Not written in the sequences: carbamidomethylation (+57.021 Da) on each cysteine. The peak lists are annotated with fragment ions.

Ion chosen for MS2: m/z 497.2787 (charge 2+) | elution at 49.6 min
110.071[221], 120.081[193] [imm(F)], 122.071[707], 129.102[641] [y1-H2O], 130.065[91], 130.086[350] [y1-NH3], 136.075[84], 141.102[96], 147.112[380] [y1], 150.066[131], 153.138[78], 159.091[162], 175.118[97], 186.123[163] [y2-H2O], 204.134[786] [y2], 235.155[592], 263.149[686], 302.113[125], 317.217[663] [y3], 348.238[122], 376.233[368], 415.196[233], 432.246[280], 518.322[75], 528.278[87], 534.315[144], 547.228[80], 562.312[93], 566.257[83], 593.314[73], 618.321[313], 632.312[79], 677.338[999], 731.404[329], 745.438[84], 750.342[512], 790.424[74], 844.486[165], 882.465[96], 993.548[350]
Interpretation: TSPLMFIGK
Confidence: 90%
Close rivals: -
Modified residues: none; Intensity explained: 29%; Cleavages seen: 3 of 8; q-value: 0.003; Neutral mass: 992.543 Da

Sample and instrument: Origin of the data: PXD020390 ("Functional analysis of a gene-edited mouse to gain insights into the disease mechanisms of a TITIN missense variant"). The sample analysed here came from Mus musculus. Experimental condition: material: heart. Proteins were proteolysed with trypsin. MS used: Q Exactive.